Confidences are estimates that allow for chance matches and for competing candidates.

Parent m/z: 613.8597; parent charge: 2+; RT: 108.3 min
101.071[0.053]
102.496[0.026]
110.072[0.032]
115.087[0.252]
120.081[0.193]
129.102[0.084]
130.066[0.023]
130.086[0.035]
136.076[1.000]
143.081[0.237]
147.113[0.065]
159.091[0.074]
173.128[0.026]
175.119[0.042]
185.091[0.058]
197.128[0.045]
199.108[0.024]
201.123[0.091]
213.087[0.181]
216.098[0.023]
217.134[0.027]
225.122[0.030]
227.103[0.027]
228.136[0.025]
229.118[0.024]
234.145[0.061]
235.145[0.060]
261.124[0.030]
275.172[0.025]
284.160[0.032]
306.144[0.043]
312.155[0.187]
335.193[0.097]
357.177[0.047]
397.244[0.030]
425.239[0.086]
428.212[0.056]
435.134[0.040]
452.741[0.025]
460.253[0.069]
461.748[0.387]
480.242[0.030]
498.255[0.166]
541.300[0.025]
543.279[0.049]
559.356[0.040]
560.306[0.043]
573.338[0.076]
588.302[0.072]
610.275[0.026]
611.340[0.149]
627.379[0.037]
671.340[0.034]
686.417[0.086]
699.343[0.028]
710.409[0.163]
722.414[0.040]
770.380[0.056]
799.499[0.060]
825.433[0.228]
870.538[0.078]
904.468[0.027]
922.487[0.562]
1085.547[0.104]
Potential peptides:
* DLQALILSPTR (prob. 90%)
Modifications: none; Elemental formula: C54H95N15O17; Explained intensity: 11%; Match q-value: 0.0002; Observed mass: 1225.705 Da
Interpreted peaks:
| m/z | ion |
|---|---|
| 201.123 | a2 |
| 686.417 | y6 |
| 870.538 | y8 |
| 573.338 | y5 |
| 460.253 | y4 |
| 799.499 | y7 |
| 428.212 | b4 |
| 101.071 | imm Q |
| 357.177 | b3 |
| 175.119 | y1 |
| 541.300 | b5 |
| 229.118 | b2 |

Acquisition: Proteolysis was carried out with trypsin. Dissociation method: HCD.